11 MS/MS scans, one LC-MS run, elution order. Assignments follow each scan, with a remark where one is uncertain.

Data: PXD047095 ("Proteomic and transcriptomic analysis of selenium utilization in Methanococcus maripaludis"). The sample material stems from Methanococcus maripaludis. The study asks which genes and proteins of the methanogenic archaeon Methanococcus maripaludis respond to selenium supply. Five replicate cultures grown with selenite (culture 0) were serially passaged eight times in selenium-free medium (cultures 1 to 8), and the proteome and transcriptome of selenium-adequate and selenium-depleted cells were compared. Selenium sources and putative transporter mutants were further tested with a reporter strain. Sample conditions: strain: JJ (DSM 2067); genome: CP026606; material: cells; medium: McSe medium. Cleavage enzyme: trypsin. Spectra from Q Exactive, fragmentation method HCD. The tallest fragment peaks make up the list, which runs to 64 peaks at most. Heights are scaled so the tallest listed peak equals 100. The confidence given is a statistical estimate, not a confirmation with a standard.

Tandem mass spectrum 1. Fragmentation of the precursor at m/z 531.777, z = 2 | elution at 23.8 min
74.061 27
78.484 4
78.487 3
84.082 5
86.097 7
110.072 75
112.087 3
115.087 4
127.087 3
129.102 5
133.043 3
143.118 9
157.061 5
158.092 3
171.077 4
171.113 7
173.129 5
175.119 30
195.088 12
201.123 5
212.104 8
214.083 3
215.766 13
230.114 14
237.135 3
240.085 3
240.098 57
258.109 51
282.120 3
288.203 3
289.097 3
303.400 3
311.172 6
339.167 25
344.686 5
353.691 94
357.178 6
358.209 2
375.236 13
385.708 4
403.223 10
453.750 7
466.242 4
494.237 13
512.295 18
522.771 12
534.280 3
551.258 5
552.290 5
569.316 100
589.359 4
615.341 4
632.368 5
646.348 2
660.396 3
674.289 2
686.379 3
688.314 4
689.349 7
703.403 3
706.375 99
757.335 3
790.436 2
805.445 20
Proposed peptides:
  (fo)-GATVHGHSLR | 0.90
Fragment annotation:
y1	175.119
y2	288.203
y3	375.236
y4	512.295
y5	569.316
y6	706.375
y6²⁺	353.691
y7	805.445
y7²⁺	403.223
y8²⁺	453.750
b2	157.061
b3	258.109
b4	357.178
b5	494.237
b6	551.258
b7	688.314
y1-NH3	158.092
y3-NH3	358.209
y5-NH3	552.290
y6-NH3	689.349
y6-H2O²⁺	344.686
b3-H2O	240.098
b4-H2O	339.167
b8-H2O	757.335
a3	230.114
a5	466.242
prec-H2O²⁺	522.771
int(TV-CO)	173.129
int(HG)	195.088
int(TV)	201.123
int(VH)	237.135
int(GHS)	282.120
Imm-T	74.061
Imm-L/I	86.097
Imm-H	110.072
Imm-R-NH3	112.087

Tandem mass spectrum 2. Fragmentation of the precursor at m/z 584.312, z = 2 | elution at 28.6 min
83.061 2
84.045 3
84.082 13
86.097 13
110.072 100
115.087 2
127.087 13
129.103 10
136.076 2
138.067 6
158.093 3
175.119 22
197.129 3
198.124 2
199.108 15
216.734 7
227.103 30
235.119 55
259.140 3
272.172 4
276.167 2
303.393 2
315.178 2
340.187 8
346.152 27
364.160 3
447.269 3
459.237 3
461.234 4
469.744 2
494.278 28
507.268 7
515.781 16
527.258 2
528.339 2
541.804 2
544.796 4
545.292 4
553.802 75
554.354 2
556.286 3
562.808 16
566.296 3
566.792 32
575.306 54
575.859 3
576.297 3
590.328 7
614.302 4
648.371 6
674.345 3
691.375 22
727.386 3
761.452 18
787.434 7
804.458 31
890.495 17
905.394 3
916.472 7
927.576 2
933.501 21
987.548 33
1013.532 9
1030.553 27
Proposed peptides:
  HPEITE(cam)KTR | 0.40
  HPEITEK(cam)TR | 0.35
Fragment annotation for the leading candidate:
y1	175.119
y2	276.167
y4	590.328
y5	691.375
y6	804.458
y7	933.501
y8	1030.553
y8²⁺	515.781
b2	235.119
b3	364.160
y1-NH3	158.093
y2-NH3	259.140
y5-NH3	674.345
y6-NH3	787.434
y7-NH3	916.472
y8-NH3	1013.532
y8-NH3²⁺	507.268
b3-H2O	346.152
b4-H2O	459.237
prec-H2O²⁺	575.306
int(PE-CO)	199.108
int(PE)	227.103
int(PEI)	340.187
Imm-E-H2O	84.045
Imm-K-NH3	84.082
Imm-L/I	86.097
Imm-H	110.072

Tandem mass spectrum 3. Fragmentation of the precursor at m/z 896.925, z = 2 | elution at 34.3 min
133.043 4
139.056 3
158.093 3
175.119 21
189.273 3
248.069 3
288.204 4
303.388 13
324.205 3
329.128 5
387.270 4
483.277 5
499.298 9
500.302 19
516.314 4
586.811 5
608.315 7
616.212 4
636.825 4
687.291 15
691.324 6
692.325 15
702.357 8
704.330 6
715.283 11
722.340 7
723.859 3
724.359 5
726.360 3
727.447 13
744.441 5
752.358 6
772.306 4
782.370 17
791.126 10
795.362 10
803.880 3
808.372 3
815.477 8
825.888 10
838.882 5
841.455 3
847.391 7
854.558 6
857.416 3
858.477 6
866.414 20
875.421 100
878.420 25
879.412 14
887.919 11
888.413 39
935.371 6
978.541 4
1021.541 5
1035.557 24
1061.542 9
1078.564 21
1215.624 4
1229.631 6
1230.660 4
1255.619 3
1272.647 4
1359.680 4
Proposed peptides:
  VSC(cam)SSGHGYNGK(carb)EVIR | 0.90
Fragment annotation:
y1	175.119
y2	288.204
y3	387.270
y4	516.314
y6	744.441
y7	858.477
y8	1021.541
y9	1078.564
y10	1215.624
y10²⁺	608.315
y11	1272.647
y11²⁺	636.825
y12	1359.680
y13²⁺	723.859
y14²⁺	803.880
y15²⁺	847.391
b7	715.283
b8	772.306
b9	935.371
y1-NH3	158.093
y7-NH3	841.455
y9-NH3	1061.542
y11-NH3	1255.619
y14-NH3²⁺	795.362
y15-NH3²⁺	838.882
b3-H2O	329.128
a7	687.291
prec-H2O²⁺	887.919
prec-NH3²⁺	888.413
Imm-C(cam)	133.043
y13²⁺ M+1	724.359

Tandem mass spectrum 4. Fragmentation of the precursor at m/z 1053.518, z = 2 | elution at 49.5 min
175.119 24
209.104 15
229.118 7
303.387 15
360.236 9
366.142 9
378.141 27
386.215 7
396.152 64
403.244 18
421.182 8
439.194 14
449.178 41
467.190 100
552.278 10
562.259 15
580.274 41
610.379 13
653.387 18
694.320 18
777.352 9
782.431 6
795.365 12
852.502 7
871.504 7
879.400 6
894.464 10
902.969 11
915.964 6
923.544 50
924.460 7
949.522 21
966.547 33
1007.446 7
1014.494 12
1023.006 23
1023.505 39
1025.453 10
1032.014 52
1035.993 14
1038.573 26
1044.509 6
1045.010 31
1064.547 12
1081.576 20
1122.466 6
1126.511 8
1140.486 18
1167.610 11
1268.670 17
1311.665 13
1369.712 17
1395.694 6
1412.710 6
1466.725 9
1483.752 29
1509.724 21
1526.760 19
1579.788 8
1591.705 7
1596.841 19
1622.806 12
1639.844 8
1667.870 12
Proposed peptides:
  EEHAINTTEDALEHIGK(carb)R | 0.90
Fragment annotation:
y1	175.119
y3	403.244
y5	653.387
y6	782.431
y8	966.547
y9	1081.576
y11	1311.665
y12	1412.710
y13	1526.760
y14	1639.844
y16²⁺	924.460
b3	396.152
b4	467.190
b5	580.274
b6	694.320
b7	795.365
b9	1025.453
b10	1140.486
y3-NH3	386.215
y8-NH3	949.522
y9-NH3	1064.547
y12-NH3	1395.694
y13-NH3	1509.724
y14-NH3	1622.806
y16-NH3²⁺	915.964
b3-H2O	378.141
b4-H2O	449.178
b5-H2O	562.259
b7-H2O	777.352
b8-NH3	879.400
b9-H2O	1007.446
b10-H2O	1122.466
a4	439.194
a5	552.278
prec-H2O²⁺	1044.509
prec-NH3²⁺	1045.010
int(HA)	209.104

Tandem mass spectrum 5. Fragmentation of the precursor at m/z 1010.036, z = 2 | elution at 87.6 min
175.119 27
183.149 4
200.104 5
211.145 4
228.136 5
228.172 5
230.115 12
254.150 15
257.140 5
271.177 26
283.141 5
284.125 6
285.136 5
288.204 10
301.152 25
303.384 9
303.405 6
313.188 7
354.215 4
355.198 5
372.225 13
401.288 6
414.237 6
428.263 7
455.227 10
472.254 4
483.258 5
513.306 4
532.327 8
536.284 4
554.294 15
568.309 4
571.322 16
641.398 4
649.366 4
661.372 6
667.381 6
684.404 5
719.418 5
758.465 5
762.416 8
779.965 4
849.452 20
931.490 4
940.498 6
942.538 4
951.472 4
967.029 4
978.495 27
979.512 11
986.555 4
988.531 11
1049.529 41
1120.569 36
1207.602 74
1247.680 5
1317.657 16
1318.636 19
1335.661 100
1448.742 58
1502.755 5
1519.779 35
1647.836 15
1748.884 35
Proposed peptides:
  VK(carb)TQAIQSAAESTEMLLR | 0.90
Fragment annotation:
y1	175.119
y2	288.204
y3	401.288
y4	532.327
y5	661.372
y6	762.416
y7	849.452
y8	978.495
y9	1049.529
y10	1120.569
y11	1207.602
y12	1335.661
y13	1448.742
y14	1519.779
y15	1647.836
y16	1748.884
b2	271.177
b3	372.225
b5	571.322
b6	684.404
y12-H2O	1317.657
y12-NH3	1318.636
y14-NH3	1502.755
b2-NH3	254.150
b3-H2O	354.215
b3-NH3	355.198
b4-NH3	483.258
b5-NH3	554.294
b6-NH3	667.381
int(QA)	200.104
int(TQ)	230.115
int(TQA-H2O)	283.141
int(TQA)	301.152
int(QAI)	313.188
int(TQAI)	414.237
int(K(carb)TQA)	472.254

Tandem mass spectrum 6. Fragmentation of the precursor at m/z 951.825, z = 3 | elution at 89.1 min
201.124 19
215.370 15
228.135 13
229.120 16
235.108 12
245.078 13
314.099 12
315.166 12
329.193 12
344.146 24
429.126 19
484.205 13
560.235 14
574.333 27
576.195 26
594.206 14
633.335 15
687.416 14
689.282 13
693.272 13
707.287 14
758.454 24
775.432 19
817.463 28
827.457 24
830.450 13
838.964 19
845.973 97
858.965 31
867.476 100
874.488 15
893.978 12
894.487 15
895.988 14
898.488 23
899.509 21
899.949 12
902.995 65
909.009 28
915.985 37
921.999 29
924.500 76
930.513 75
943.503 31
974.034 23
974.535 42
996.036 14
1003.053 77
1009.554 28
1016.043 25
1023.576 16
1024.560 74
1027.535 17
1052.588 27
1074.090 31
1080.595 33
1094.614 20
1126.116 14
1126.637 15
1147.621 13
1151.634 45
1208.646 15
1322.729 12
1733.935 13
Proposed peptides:
  IDDESFVTVNPSGGLK(succ)AAGHALGATGIR | 0.90
Fragment annotation:
y6	574.333
y7	687.416
y8	758.454
y11	1023.576
y12	1094.614
y13	1322.729
y16²⁺	775.432
y18	1733.935
y18²⁺	867.476
y19²⁺	924.500
y20²⁺	974.034
y21²⁺	1024.560
y22²⁺	1074.090
y23²⁺	1147.621
b2	229.120
b3	344.146
b6	707.287
y18-NH3²⁺	858.965
y19-NH3²⁺	915.985
y21-NH3²⁺	1016.043
b6-H2O	689.282
a2	201.124
int(GGL)	228.135
int(TVN)	315.166
y20²⁺ M+1	974.535

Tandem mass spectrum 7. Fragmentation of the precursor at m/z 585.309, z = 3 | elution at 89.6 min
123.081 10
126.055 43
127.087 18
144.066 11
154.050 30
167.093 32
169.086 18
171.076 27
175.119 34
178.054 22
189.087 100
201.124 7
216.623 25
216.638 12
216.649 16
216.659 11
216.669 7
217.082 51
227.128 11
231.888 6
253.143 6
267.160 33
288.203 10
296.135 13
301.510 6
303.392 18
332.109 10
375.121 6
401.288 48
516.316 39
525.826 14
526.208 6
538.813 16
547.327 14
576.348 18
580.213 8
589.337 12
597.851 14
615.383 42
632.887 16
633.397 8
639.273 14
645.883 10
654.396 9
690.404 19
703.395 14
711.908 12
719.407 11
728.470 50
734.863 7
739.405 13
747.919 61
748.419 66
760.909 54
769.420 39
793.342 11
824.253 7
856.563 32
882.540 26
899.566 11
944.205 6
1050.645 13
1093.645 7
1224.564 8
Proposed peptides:
  SEDDLTHK(succ)LVDIIR | 0.70
Fragment annotation:
y1	175.119
y2	288.203
y3	401.288
y4	516.316
y5	615.383
y6	728.470
y8	1093.645
y8²⁺	547.327
y9²⁺	597.851
y10²⁺	654.396
y11²⁺	711.908
y12²⁺	769.420
b2	217.082
b3	332.109
y8-NH3²⁺	538.813
y9-NH3²⁺	589.337
y10-NH3²⁺	645.883
y11-NH3²⁺	703.395
y12-NH3²⁺	760.909
a2	189.087

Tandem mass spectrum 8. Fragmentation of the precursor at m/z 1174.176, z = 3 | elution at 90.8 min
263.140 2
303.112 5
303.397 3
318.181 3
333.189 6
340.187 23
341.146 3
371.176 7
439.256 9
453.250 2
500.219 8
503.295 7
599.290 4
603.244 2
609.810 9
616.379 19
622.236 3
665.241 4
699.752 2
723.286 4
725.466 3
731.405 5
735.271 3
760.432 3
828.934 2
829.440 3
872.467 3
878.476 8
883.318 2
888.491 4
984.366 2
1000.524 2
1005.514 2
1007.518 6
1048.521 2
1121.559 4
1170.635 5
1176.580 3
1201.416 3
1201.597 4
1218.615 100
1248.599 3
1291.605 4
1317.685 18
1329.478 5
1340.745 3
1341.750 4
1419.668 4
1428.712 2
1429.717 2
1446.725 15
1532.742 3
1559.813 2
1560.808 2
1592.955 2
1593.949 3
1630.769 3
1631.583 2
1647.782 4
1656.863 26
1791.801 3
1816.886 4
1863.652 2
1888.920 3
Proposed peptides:
  YVDEDTC(cam)TGC(cam)GAC(cam)AAAC(cam)PIEVPNEFDLGLGTR selected as M+2 | 0.99
Fragment annotation:
y3	333.189
y5	503.295
y6	616.379
y7	731.405
y8	878.476
y9	1007.518
y10	1121.559
y11	1218.615
y11²⁺	609.810
y12	1317.685
y13	1446.725
y14	1559.813
y15	1656.863
y15²⁺	828.934
y16	1816.886
b2	263.140
b5	622.236
b6	723.286
b7	883.318
b8	984.366
b10	1201.416
b12	1329.478
b15	1631.583
y11-NH3	1201.597
y13-H2O	1428.712
int(AC(cam)A)	303.112
int(PIE)	340.187
int(PNE)	341.146
int(C(cam)PI)	371.176
int(PIEV)	439.256
int(C(cam)PIE)	500.219
int(PNEFD)	603.244
y15²⁺ M+1	829.440
y13-H2O M+1	1429.717
y14 M+1	1560.808

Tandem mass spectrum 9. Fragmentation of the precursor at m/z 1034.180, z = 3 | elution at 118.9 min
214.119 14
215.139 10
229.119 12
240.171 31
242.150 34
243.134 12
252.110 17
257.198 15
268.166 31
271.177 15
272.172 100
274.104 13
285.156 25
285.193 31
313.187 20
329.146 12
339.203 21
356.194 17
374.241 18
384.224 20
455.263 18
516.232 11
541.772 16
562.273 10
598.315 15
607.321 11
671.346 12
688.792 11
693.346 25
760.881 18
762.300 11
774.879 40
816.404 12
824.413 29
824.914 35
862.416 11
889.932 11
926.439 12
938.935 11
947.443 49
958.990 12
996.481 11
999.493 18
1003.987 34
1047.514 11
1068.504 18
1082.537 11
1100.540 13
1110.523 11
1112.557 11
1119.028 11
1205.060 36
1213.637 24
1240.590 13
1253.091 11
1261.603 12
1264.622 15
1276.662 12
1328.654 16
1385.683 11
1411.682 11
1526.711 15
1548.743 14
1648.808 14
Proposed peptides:
  ITHNEEEMKKMLYNDEYFNILAIGGK | 0.25
Fragment annotation:
y4	374.241
y25³⁺	996.481
b2	215.139
b10	1240.590
b15²⁺	938.935
b23-H2O²⁺	1411.682

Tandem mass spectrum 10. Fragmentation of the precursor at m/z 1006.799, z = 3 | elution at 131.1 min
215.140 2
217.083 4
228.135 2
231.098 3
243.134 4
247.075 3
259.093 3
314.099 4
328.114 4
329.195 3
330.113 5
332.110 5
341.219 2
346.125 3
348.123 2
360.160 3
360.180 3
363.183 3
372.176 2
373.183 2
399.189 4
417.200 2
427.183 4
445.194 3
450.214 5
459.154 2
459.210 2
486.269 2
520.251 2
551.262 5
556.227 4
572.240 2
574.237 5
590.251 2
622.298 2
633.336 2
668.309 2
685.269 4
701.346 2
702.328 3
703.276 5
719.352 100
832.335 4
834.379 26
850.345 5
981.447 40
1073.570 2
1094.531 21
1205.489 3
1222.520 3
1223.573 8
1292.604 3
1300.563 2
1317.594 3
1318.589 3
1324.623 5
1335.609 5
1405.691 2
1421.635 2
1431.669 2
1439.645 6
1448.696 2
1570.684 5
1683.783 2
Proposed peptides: no reliable match

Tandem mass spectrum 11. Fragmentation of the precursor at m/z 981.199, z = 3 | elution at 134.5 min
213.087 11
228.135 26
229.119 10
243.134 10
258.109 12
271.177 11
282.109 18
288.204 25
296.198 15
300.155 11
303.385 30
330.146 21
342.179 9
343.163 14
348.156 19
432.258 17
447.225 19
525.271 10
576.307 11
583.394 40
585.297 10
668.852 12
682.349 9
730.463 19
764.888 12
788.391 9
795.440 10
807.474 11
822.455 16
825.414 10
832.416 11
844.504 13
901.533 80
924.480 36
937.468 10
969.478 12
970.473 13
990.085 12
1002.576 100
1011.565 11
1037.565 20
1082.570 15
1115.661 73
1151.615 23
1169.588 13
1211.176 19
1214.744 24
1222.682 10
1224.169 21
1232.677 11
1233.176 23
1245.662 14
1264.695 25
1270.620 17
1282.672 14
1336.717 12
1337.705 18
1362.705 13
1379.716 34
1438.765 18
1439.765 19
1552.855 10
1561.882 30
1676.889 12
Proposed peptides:
  VPAK(carb)DQLELDIDPSYVITGNFPVVIR | 0.80
  (carb)-VPAKDQLELDIDPSYVITGNFPVVIR | 0.05
Fragment annotation for the leading candidate:
y2	288.204
y5	583.394
y6	730.463
y7	844.504
y8	901.533
y9	1002.576
y10	1115.661
y11	1214.744
y14	1561.882
y15	1676.889
y23²⁺	1337.705
b6	682.349
b7	795.440
b8	924.480
b9	1037.565
y2-NH3	271.177
b12-H2O	1362.705
int(DP)	213.087
int(LD)	229.119
int(LE)	243.134
int(PVV)	296.198
int(PSY-H2O)	330.146
int(PSY)	348.156
int(PSYV)	447.225